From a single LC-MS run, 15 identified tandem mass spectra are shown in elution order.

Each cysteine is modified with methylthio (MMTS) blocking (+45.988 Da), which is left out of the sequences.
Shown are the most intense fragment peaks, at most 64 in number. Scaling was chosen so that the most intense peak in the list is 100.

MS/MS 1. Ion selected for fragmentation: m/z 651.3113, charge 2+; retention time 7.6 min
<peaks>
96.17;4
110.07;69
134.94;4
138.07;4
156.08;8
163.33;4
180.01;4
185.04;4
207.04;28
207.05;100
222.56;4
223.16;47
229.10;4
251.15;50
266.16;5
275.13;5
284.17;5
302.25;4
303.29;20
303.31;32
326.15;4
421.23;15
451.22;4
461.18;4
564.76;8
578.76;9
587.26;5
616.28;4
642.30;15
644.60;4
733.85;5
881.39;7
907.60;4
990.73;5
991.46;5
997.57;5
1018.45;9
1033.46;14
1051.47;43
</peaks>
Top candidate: HLSQYHDHHK
Posterior probability: 90%
Interpreted peaks: imm H 110.07, a2 223.16, b2 251.15, y2-H2O 266.16, internal HH 275.13, y2 284.17, y3 421.23, parent-H2O++ 642.30, b7 881.39, b8 1018.45, y8-H2O 1033.46, y8 1051.47

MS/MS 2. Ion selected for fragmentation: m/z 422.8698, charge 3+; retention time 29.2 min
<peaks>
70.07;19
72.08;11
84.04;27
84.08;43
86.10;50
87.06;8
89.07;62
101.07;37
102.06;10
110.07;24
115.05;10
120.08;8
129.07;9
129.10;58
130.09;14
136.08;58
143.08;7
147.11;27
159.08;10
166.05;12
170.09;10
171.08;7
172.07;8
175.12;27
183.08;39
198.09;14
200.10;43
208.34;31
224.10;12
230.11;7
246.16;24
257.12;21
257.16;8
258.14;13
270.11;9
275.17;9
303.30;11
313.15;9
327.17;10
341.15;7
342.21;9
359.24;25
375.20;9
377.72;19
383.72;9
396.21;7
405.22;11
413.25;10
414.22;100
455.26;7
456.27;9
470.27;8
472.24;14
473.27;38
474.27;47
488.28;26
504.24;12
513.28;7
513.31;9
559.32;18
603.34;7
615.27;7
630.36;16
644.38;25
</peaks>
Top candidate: KEDVYQEEAR
Posterior probability: 90%
Interpreted peaks: imm V 72.08, imm E-H2O 84.04, imm K-NH3 84.08, imm Q 101.07, imm E 102.06, imm Y 136.08, y1 175.12, y2 246.16, b2 258.14, y3 375.20, b4 472.24, y4 504.24, y5-NH3 615.27

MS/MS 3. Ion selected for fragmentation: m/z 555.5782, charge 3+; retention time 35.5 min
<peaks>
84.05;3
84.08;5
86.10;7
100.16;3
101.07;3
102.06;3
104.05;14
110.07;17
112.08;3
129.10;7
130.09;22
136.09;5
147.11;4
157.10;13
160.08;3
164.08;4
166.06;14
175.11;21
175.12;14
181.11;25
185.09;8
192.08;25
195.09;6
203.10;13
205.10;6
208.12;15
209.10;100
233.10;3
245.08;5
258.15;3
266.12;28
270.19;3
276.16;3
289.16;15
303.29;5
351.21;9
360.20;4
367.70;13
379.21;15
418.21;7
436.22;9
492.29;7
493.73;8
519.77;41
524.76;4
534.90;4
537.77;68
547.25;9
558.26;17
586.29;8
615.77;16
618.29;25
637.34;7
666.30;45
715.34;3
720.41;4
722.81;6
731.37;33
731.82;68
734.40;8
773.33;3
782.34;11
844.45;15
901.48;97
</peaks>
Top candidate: TTMTDEDREPENAR
Posterior probability: 99%
Interpreted peaks: imm E-H2O 84.05, imm E 102.06, imm M 104.05, a2 175.11, y1 175.12, b2-H2O 185.09, b2 203.10, y3 360.20, y7++ 436.22, y8++ 493.73, y9++ 558.26, y5 586.29, y10++ 615.77, y11++ 666.30, y6 715.34, y12-H2O++ 722.81, y12++ 731.82, y13-H2O++ 773.33, y13++ 782.34
Probable co-eluting peptide: AHGLLAEENR, charge 2, m/z 555.29; its peaks: b2 209.10, b3 266.12, y2 289.16, b4 379.21, y3 418.21, b5 492.29, y4 547.25, y5 618.29, y6 731.37, y7 844.45, y8 901.48

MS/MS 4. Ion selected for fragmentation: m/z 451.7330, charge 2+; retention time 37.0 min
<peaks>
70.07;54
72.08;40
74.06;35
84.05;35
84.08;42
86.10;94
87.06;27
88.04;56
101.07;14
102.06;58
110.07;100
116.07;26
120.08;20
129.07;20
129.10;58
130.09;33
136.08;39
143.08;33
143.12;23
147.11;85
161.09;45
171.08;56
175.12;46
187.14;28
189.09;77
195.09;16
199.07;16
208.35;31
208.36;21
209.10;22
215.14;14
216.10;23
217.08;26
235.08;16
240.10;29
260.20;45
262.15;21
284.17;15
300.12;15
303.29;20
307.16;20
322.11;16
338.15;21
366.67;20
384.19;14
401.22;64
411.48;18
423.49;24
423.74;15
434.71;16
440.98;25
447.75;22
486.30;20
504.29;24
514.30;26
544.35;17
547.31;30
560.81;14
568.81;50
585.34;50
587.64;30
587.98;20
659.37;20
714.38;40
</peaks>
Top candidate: STEALPER
Posterior probability: 99%
Interpreted peaks: imm P 70.07, imm T 74.06, imm E-H2O 84.05, imm L/I 86.10, imm E 102.06, a2 161.09, b2-H2O 171.08, y1 175.12, b2 189.09, b3-H2O 300.12, y3-NH3 384.19, y3 401.22, y4 514.30, y5 585.34, y6 714.38

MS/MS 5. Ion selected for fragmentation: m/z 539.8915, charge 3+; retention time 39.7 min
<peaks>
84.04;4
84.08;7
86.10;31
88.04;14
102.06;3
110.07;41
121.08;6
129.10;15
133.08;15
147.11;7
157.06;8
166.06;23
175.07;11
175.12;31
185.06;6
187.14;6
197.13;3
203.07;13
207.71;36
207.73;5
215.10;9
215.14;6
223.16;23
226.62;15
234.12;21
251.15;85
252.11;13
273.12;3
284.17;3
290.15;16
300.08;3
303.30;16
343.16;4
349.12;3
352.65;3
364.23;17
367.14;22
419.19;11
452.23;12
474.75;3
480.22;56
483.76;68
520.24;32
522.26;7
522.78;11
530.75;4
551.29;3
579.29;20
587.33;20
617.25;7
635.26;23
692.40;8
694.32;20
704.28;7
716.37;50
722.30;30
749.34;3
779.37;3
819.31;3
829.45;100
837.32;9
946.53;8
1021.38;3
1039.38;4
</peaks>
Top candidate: HNDIVDSDSDTEDR
Posterior probability: 99%
Interpreted peaks: imm E-H2O 84.04, imm L/I 86.10, imm D 88.04, imm E 102.06, imm H 110.07, y1 175.12, b2 252.11, y2-NH3 273.12, y2 290.15, internal NDI 343.16, b3-H2O 349.12, y6-H2O++ 352.65, b3 367.14, y3 419.19, a4 452.23, b4 480.22, y4 520.24, a5 551.29, b5 579.29, y5-H2O 617.25, y5 635.26, b6 694.32, y6-H2O 704.28, y6 722.30, y7-H2O 819.31, y7 837.32, y9-H2O 1021.38, y9 1039.38

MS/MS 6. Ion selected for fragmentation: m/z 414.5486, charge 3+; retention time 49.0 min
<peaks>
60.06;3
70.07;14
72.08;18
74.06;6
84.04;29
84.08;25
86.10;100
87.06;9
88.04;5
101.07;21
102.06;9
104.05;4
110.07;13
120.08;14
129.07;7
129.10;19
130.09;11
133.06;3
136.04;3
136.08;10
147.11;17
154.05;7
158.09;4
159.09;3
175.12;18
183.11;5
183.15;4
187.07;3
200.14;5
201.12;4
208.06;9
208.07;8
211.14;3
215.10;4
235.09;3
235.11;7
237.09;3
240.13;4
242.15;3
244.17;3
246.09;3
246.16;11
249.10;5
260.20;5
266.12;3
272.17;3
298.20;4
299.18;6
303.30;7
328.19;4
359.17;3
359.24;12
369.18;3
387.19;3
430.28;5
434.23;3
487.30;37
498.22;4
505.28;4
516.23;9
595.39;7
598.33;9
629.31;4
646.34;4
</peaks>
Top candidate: QHQETINMLK
Posterior probability: 90%
Interpreted peaks: y1++ 74.06, imm E-H2O 84.04, imm K-NH3 84.08, imm L/I 86.10, imm N 87.06, a1 101.07, imm E 102.06, imm M 104.05, imm H 110.07, y1-H2O 129.10, y1-NH3 130.09, y1 147.11, b2-NH3 249.10, y2 260.20, b2 266.12, internal INM 359.17, y4 505.28

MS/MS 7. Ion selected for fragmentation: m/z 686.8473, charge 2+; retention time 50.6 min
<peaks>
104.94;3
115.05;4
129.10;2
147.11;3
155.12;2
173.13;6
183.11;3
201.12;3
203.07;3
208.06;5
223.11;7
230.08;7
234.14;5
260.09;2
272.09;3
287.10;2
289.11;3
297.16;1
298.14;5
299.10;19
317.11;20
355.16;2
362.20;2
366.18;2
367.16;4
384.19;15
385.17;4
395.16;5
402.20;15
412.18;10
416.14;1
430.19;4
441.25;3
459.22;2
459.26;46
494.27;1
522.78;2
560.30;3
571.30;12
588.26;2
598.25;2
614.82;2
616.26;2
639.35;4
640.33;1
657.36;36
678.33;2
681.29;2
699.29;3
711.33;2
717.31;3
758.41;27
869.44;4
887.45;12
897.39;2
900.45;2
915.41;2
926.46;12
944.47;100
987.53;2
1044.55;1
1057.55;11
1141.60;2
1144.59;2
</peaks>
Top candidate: SGSPGPLHSVSGYK
Posterior probability: 90%
Interpreted peaks: y1-H2O 129.10, y1 147.11, y9++ 494.27, y10++ 522.78, y11++ 571.30, y12++ 614.82, y6 640.33, parent-NH3++ 678.33, y9 987.53, y10 1044.55, y11 1141.60
Probable co-eluting peptide: GGDSIGETPTPGASK, charge 2, m/z 687.33; its peaks: b2 115.05, b3 230.08, y2 234.14, b4 317.11, y4 362.20, b5 430.19, y5 459.26, y6 560.30, b7 616.26, y7 657.36, b8 717.31, y8 758.41, y9 887.45, b10 915.41, y10 944.47, y11 1057.55, y12 1144.59

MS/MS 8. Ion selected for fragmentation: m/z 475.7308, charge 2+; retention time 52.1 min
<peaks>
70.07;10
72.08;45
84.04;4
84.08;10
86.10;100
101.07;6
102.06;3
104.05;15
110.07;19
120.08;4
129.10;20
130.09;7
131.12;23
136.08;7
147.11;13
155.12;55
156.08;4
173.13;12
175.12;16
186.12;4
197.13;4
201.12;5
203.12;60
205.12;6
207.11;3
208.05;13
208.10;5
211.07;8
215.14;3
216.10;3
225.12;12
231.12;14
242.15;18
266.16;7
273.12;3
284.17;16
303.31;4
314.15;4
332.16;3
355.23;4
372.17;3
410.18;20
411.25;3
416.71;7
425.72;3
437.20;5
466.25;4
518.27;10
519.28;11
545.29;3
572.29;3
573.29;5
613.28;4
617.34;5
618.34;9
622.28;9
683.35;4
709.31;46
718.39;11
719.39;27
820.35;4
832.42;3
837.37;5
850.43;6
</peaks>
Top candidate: IQSGQCLR
Posterior probability: 98%
Interpreted peaks: imm Q-NH3 84.04, imm L/I 86.10, imm Q 101.07, y1 175.12, b2-NH3 225.12, b2 242.15, internal QSG 273.12, y7-H2O++ 410.18, y3 437.20, y5 622.28, y6 709.31, y7-NH3 820.35, y7 837.37
Probable co-eluting peptide: VMTVSFHK, charge 2, m/z 474.75; its peaks: y1 147.11, b2 231.12, y2 284.17, b3 332.16, y4 518.27, y5 617.34, y6 718.39

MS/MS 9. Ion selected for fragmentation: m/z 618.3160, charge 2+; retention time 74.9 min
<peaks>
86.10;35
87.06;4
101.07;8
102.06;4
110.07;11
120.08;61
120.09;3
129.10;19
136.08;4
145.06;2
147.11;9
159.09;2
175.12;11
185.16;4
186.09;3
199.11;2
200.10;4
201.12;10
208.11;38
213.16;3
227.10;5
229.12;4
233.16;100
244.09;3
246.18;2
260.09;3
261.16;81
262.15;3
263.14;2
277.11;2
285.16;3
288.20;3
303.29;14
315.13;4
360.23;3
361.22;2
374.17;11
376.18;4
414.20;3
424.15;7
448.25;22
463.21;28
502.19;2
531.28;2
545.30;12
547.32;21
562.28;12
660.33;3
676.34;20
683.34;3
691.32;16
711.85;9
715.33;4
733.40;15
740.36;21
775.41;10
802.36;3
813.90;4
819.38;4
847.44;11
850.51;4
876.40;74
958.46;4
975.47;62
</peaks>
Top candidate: FLVGQEVSDNK
Posterior probability: 99%
Interpreted peaks: imm L/I 86.10, imm N 87.06, imm Q 101.07, imm E 102.06, imm F 120.08, y1-H2O 129.10, y1 147.11, internal LV-CO 185.16, internal GQ 186.09, internal EV-CO 201.12, internal LV 213.16, internal EV 229.12, a2 233.16, b2 261.16, internal VGQ 285.16, internal GQE 315.13, b3 360.23, y3 376.18, internal VGQE 414.20, y4 463.21, b5 545.30, y5 562.28, y6 691.32, y7-NH3 802.36, y7 819.38, y8 876.40, b9-NH3 958.46, b9 975.47

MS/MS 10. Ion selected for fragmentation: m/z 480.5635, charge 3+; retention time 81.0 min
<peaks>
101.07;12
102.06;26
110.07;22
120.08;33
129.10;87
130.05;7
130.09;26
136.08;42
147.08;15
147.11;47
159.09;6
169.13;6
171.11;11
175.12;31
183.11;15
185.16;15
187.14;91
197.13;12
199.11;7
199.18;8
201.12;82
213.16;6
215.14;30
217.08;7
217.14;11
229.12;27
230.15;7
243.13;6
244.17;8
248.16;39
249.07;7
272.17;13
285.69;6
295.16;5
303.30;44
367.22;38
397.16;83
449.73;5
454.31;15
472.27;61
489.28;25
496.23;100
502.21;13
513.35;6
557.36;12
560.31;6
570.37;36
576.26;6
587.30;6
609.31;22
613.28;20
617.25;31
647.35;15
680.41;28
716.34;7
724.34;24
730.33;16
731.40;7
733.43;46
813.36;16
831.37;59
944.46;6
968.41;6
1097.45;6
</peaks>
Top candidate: TLKEDEDIVCTK
Posterior probability: 99%
Interpreted peaks: imm E 102.06, y1-H2O 129.10, y1-NH3 130.09, y1 147.11, internal IV-CO 185.16, a2 187.14, b2-H2O 197.13, internal DI-CO 201.12, internal IV 213.16, b2 215.14, internal DI 229.12, y2-H2O 230.15, y2 248.16, internal VC 249.07, y3 397.16, b4 472.27, y4 496.23, internal KEDE 502.21, b5 587.30, y5 609.31, y10++ 613.28, b6 716.34, y6 724.34, b7-H2O 813.36, b7 831.37, b8 944.46, y8 968.41, y9 1097.45

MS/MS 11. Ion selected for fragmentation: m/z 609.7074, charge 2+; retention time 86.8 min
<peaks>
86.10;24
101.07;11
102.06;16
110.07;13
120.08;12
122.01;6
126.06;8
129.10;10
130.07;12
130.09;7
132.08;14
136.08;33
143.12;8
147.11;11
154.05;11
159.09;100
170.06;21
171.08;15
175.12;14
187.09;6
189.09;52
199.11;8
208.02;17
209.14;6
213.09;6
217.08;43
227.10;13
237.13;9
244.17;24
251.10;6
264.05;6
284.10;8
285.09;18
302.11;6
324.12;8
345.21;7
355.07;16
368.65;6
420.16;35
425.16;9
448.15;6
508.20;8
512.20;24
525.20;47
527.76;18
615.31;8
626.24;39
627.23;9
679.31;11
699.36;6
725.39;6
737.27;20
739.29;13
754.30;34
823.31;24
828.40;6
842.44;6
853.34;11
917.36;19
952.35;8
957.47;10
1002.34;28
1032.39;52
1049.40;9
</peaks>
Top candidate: SECNMCNTPK
Posterior probability: 99%
Interpreted peaks: imm E 102.06, y1-H2O 129.10, y1-NH3 130.09, y1 147.11, a2 189.09, b2 217.08, y2 244.17, y3 345.21, y6 739.29, y7 853.34, y8 1002.34

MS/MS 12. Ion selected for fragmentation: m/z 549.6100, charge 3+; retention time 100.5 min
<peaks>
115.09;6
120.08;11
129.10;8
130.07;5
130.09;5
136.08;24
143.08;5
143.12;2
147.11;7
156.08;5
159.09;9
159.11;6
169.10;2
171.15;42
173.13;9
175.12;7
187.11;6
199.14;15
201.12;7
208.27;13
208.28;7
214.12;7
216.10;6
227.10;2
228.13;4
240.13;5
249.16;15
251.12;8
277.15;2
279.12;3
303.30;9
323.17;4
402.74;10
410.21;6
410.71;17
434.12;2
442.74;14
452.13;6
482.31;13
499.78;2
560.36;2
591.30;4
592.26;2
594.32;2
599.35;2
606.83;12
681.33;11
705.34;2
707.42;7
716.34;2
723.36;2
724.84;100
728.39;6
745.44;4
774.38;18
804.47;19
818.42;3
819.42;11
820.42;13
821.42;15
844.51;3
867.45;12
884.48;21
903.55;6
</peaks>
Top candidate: VVSCSQIPVMERPR
Posterior probability: 90%
Interpreted peaks: internal VS-CO 159.11, internal VS-H2O 169.10, a2 171.15, y1 175.12, internal VS 187.11, b2 199.14, internal SQ 216.10, y7++ 442.74, internal SCSQ 452.13, y10++ 606.83, y11++ 681.33, y12-NH3++ 716.34, y12++ 724.84, y13++ 774.38, y7-NH3 867.45, y7 884.48

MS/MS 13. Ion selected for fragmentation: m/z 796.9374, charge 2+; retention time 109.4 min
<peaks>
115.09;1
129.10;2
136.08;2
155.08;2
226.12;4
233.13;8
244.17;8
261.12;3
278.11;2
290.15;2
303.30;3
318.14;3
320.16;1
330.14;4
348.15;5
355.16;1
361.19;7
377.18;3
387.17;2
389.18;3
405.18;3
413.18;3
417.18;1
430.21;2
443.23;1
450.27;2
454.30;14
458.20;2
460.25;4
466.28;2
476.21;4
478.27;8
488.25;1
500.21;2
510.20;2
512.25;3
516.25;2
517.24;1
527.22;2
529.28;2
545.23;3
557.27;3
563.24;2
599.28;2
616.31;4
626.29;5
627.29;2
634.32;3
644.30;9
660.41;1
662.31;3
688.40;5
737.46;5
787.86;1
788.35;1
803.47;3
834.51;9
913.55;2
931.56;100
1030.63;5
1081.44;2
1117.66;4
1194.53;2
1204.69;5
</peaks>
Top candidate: AGPYSSVPPPSVPLPK
Posterior probability: 99%
Interpreted peaks: y1-H2O 129.10, imm Y 136.08, internal GP 155.08, b3 226.12, internal PY-CO 233.13, y2 244.17, internal PY 261.12, internal GPY 318.14, internal PYS-H2O 330.14, internal PYS 348.15, a4 361.19, b4 389.18, internal GPYS 405.18, y4 454.30, b5-H2O 458.20, y9++ 466.28, b5 476.21, internal PPPSV 478.27, b6-H2O 545.23, b6 563.24, a7 634.32, b7-H2O 644.30, b7 662.31, y7 737.46, y8 834.51, y9-H2O 913.55, y9 931.56, y10 1030.63, y11 1117.66, y12 1204.69

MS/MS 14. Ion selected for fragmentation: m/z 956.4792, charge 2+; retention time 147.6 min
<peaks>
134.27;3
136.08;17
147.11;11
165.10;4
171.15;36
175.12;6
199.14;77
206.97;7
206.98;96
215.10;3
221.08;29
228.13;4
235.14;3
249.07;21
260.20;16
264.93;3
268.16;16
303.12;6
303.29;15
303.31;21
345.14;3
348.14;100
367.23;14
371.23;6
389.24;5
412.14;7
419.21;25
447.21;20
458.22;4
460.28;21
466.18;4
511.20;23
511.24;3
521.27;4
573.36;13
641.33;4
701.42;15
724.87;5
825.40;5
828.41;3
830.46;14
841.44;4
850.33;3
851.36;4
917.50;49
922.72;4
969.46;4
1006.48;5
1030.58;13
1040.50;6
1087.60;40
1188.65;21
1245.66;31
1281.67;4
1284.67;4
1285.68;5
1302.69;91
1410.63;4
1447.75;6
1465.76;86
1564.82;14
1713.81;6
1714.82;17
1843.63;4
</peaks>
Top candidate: VVCVYGGTGISEQIAELK
Posterior probability: 99%
Interpreted peaks: imm Y 136.08, y1 147.11, a2 171.15, b2 199.14, internal VC-CO 221.08, internal VC 249.07, y2 260.20, internal SEQ 345.14, b3 348.14, y3-H2O 371.23, y3 389.24, internal CVY 412.14, a4 419.21, b4 447.21, internal ISEQ 458.22, y4 460.28, internal VCVY 511.20, y5 573.36, y6 701.42, y14-NH3++ 724.87, y7 830.46, y8 917.50, y9 1030.58, y10 1087.60, y11 1188.65, y12 1245.66, y13-H2O 1284.67, y13-H2O iso1 1285.68, y13 1302.69, y14-H2O 1447.75, y14 1465.76, y15 1564.82, y16 1713.81

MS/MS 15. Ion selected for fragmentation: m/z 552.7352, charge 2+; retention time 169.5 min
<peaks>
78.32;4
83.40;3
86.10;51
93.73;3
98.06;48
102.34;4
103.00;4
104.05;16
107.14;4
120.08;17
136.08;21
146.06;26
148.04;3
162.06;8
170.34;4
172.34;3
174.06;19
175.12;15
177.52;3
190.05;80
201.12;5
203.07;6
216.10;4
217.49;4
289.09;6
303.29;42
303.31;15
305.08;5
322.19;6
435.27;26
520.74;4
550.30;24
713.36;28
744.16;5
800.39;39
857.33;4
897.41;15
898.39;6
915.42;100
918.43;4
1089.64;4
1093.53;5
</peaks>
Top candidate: (+42.01)-M(+15.99)DSYDLFR
Posterior probability: 99%
Interpreted peaks: imm L/I 86.10, imm M 104.05, imm F 120.08, imm Y 136.08, a1 162.06, y1 175.12, b1 190.05, internal DS 203.07, b2 305.08, y2 322.19, y3 435.27, parent-CH4SO++ 520.74, y4 550.30, y5 713.36, y6 800.39, y7-H2O 897.41, y7-NH3 898.39, y7 915.42

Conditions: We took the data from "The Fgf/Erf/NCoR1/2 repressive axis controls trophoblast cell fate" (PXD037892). The origin of the sample is Mus musculus. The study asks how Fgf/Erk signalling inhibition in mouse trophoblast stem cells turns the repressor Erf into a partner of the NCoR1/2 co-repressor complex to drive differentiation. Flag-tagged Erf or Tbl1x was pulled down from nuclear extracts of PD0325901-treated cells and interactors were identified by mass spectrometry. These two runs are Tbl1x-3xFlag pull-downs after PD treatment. Sample conditions: strain: TSGFP trophoblast stem cell line; material: trophoblast stem cells; genotype: Tbl1x-3xFlag overexpression; treatment: PD0325901; dose: 3 µM; extract: anti-FLAG co-immunoprecipitation of nuclear extract, on-bead digest; method: Q Exactive HF. The proteins were cleaved with trypsin. The fragmentation method was HCD.